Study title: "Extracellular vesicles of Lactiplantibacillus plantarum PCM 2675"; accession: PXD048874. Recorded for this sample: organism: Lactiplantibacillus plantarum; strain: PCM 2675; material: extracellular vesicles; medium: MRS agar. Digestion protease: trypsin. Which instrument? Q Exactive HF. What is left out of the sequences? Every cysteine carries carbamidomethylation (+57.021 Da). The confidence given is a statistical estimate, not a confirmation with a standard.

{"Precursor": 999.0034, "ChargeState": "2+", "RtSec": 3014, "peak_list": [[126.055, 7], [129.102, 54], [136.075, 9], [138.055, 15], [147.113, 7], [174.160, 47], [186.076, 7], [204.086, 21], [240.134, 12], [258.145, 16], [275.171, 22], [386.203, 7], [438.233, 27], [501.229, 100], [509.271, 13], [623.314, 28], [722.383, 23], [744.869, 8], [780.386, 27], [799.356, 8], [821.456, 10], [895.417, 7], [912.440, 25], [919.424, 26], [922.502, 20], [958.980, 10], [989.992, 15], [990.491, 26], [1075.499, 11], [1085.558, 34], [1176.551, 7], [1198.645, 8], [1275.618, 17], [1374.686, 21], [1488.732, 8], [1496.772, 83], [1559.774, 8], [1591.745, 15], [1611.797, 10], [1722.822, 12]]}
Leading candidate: KEQDPSNIYTVVNAYQK, probability 99%
Elemental formula: C88H137N23O30; Error: +1.0 ppm; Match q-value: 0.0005; Precursor neutral mass: 1995.992 Da
Matched peaks:
ion	m/z
y1-18	129.102
imm. Y	136.075
y1	147.113
b2-18	240.134
b2	258.145
y2	275.171
b3	386.203
y3	438.233
b4	501.229
y4	509.271
y5	623.314
y6	722.383
b13^2	744.869
b14^2	780.386
b7	799.356
y7	821.456
b8-17	895.417
b8	912.440
y8	922.502
precursor-18^2	989.992
precursor-17^2	990.491
b9	1075.499
y9	1085.558
b10	1176.551
y10	1198.645
b11	1275.618
b12	1374.686
b13	1488.732
y13	1496.772
b14	1559.774
y14	1611.797
b15	1722.822